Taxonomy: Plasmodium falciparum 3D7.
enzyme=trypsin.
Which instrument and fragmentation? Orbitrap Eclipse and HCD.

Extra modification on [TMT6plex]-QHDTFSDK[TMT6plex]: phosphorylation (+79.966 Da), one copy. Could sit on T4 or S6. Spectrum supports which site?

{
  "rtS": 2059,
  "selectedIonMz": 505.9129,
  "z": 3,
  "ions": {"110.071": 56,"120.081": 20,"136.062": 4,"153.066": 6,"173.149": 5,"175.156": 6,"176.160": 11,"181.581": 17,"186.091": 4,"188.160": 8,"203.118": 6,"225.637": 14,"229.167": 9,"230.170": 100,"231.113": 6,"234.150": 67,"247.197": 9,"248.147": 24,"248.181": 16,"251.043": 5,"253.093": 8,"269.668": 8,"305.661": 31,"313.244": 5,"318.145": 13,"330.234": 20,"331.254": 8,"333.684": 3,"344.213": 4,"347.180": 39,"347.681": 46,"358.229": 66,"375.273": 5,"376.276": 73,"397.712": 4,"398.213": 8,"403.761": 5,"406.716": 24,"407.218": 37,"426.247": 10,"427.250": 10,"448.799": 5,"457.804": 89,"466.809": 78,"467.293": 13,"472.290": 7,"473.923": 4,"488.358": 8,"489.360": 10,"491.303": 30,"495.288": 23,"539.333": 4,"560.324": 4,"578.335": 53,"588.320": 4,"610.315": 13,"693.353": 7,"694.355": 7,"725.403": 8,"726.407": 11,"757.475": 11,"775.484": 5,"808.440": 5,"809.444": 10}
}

The site is T4, and the peptide is written [TMT6plex]-QHDT[Phospho]FSDK[TMT6plex]. The ions y3 at 578.335 and y4 at 725.403 fit T4 and not S6.

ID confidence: 0.99
Matched peaks:
imm H	110.071
imm F	120.081
tag ion	230.170
b2(2+)	248.147
b3(2+)	305.661
a1	330.234
b4-H3PO4(2+)	347.180
b1	358.229
y1	376.276
a2	467.293
y2	491.303
b2	495.288
y3-H2O	560.324
y3	578.335
b3	610.315
b4-H3PO4	693.353
y4	725.403
y5-H3PO4	808.440